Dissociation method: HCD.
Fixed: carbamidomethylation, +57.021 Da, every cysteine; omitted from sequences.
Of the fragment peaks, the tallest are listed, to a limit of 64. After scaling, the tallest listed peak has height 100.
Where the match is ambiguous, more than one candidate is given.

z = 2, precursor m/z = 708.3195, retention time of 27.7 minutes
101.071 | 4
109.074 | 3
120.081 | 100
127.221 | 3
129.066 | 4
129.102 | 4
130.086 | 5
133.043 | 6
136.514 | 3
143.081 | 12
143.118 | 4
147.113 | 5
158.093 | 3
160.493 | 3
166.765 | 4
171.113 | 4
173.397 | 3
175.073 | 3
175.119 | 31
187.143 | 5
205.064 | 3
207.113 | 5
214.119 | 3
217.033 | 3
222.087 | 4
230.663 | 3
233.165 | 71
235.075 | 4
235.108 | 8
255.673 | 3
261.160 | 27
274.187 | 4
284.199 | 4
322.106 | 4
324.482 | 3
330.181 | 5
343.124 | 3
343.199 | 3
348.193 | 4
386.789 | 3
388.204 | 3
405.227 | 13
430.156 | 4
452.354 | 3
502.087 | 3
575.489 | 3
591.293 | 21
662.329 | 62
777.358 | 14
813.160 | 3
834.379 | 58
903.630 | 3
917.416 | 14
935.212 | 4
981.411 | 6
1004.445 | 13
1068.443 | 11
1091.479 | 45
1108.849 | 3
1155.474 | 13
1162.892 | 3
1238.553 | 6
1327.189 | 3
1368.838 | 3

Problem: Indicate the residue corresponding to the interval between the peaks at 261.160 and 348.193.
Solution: The residue matching the gap of 87.033 is serine (S), residue mass 87.032.

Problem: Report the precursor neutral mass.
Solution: 1414.624 Da, calculated as (m/z − 1.00728) × 2.

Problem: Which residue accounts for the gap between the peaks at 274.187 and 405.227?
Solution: The step is 131.040; methionine (M) has residue mass 131.040 and matches it.

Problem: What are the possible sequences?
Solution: IFSSM[+15.9949]GDAGEMVR (99%)

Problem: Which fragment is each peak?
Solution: 101.071 internal AG-CO, 120.081 immonium F, 129.066 internal AG, 158.093 y1-NH3, 175.073 internal SS, 175.119 y1, 205.064 internal M[+15.9949]G, 207.113 internal FS-CO, 233.165 a2, 235.075 internal SM[+15.9949], 235.108 internal FS, 261.160 b2, 274.187 y2, 322.106 internal SSM[+15.9949], 330.181 b3-H2O, 348.193 b3, 388.204 y3-NH3, 405.227 y3, 591.293 y5, 662.329 y6, 777.358 y7, 834.379 y8, 917.416 y9-CH4SO, 981.411 y9, 1004.445 y10-CH4SO, 1068.443 y10, 1091.479 y11-CH4SO, 1155.474 y11, 1238.553 y12-CH4SO

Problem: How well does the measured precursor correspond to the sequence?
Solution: +1.7 ppm, based on a calculated m/z of 708.3183.

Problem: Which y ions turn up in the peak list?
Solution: y1, y2, y3, y5, y6, y7, y8, y9, y10 and y11.